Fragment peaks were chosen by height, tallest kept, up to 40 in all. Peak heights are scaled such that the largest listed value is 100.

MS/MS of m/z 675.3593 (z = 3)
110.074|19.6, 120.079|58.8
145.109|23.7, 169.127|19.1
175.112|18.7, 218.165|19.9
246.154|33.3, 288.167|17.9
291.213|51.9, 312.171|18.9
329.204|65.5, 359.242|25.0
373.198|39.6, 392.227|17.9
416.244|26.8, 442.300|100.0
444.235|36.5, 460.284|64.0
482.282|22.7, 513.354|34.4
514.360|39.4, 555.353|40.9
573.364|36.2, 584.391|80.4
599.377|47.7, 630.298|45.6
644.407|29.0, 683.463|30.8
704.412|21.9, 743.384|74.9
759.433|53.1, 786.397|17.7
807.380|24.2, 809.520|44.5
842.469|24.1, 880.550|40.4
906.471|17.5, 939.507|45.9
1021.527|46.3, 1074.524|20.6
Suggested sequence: (itraq4)-TLTIADFDPVLWDAM(ox)R
Posterior probability: 0.99
PTMs: an iTRAQ 4-plex tag on the N-terminus and oxidation on M15; Chemical formula: C89[13C]3H142N21[15N]O27S; Precursor mass error: +17.5 ppm; Bond coverage: 8 of 15; From protein: Serine hydroxymethyltransferase (glyA, B5ELV3); Organism: Acidithiobacillus ferrooxidans; Order not shown by the fragments: F7-D8, P9-V10, L11-R16
Peak labels:
110.074|19.6 ?, 120.079|58.8 imm. F
145.109|23.7 cleaved tag, 169.127|19.1 ?
175.112|18.7 ?, 218.165|19.9 a1
246.154|33.3 b1, 288.167|17.9 ?
291.213|51.9 ?, 312.171|18.9 ?
329.204|65.5 ?, 359.242|25.0 b2
373.198|39.6 ?, 392.227|17.9 ?
416.244|26.8 ?, 442.300|100.0 ?
444.235|36.5 ?, 460.284|64.0 b3
482.282|22.7 ?, 513.354|34.4 ?
514.360|39.4 ?, 555.353|40.9 b4-H2O
573.364|36.2 b4, 584.391|80.4 ?
599.377|47.7 ?, 630.298|45.6 y5-CH4SO
644.407|29.0 b5, 683.463|30.8 ?
704.412|21.9 ?, 743.384|74.9 y6-CH4SO
759.433|53.1 b6, 786.397|17.7 ?
807.380|24.2 y6, 809.520|44.5 ?
842.469|24.1 ?, 880.550|40.4 ?
906.471|17.5 ?, 939.507|45.9 ?
1021.527|46.3 b8, 1074.524|20.6 ?

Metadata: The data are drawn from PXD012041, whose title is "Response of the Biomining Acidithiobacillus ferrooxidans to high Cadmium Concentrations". organism=Acidithiobacillus ferrooxidans ATCC 53993. Protein cleavage by trypsin. What were the spectra measured on? TripleTOF 5600.